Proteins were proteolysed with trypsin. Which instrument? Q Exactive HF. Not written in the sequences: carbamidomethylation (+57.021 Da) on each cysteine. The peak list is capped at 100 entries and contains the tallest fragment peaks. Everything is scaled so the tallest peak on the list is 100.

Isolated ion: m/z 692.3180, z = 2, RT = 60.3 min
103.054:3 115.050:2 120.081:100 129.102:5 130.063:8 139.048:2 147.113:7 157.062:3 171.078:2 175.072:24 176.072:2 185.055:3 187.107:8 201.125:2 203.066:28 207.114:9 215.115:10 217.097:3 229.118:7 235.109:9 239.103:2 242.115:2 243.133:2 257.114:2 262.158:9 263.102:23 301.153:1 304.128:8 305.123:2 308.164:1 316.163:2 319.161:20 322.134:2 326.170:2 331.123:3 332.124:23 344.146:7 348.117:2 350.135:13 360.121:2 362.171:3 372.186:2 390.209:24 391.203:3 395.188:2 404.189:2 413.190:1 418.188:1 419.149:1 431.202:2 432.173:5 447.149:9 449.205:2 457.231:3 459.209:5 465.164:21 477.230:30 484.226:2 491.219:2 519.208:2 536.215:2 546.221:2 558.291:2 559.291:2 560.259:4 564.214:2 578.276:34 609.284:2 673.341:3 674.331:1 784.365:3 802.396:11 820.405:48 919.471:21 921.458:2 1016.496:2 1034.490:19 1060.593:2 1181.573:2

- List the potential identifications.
    DSFDVELTSAGDK, secure, 99%

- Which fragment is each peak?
  120.08: F immonium; 129.10: y1-18; 147.11: y1; 175.07: a2; 185.06: b2-18; 201.13: internal-VE-28; 203.07: b2; 207.11: internal-SF-28; 217.10: internal-SF-18; 229.12: internal-VE; 235.11: internal-SF; 243.13: internal-EL; 263.10: internal-FD; 301.15: y3-18; 319.16: y3; 331.12: internal-SAGD; 332.12: b3-18; 344.15: internal-DVE; 350.14: b3; 362.17: internal-FDV; 372.19: y4-18; 447.15: b4-18; 449.21: internal-SFDV; 457.23: internal-DVEL; 465.16: b4; 477.23: y5; 546.22: b5-18; 560.26: y6-18; 578.28: y6; 674.33: y7-17; 802.40: y8-18; 820.41: y8; 919.47: y9; 1016.50: y10-18; 1034.49: y10; 1181.57: y11

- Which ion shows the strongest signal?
  m/z 120.081 corresponds to F immonium, i.e. the immonium ion of phenylalanine.